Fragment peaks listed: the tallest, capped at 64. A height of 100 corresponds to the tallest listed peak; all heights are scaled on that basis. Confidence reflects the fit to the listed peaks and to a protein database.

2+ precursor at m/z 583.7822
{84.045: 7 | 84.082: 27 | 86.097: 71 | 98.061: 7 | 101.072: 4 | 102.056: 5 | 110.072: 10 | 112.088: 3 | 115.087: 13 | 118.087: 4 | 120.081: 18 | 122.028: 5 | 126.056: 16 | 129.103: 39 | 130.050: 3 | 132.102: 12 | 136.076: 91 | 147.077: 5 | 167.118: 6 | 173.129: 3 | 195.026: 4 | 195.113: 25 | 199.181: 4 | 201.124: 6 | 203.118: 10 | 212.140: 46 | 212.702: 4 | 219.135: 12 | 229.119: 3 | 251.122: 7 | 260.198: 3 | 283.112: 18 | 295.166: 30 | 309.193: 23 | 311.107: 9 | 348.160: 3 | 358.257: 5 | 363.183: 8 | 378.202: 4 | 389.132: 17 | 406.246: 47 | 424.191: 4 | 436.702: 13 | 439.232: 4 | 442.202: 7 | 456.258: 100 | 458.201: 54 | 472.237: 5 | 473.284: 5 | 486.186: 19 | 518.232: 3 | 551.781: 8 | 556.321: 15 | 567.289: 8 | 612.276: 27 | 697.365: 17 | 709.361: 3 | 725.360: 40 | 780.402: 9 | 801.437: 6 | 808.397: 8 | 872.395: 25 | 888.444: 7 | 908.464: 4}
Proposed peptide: REGDPGIM(ox)YL - confident, 99%
Modified residues: oxidation on M8; Elemental formula: C50H79N13O17S; Calculated mass: 1165.5438 Da; Error: +5.2 ppm; Bond coverage: 5 of 9; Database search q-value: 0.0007; Source protein: Kinesin-like protein KIF18B (KIF18B, Q86Y91); Taxon: Homo sapiens; Order not fixed by the main ion series: R1-D4, P5-G6
Ion assignments:
- 84.045: imm E-H2O
- 86.097: imm L/I
- 102.056: imm E
- 112.088: imm R-NH3
- 132.102: y1
- 136.076: imm Y
- 295.166: y2
- 363.183: b7++
- 378.202: y3-CH4SO
- 424.191: y3-H2O
- 436.702: b8++
- 442.202: y3
- 458.201: b4
- 518.232: b9++
- 551.781: prec-CH4SO++
- 612.276: b6
- 697.365: a7
- 709.361: y6
- 725.360: b7
- 808.397: b8-CH4SO
- 872.395: b8

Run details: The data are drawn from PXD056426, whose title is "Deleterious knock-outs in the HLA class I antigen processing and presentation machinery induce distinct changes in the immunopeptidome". The origin of the sample is Homo sapiens. The sample: strain: HAP1; material: cultured cells; extract: HLA class I immunopeptides (W6/32 immunoprecipitation). No protease was used to prepare these peptides. Instrument and fragmentation method: Q Exactive HF, HCD.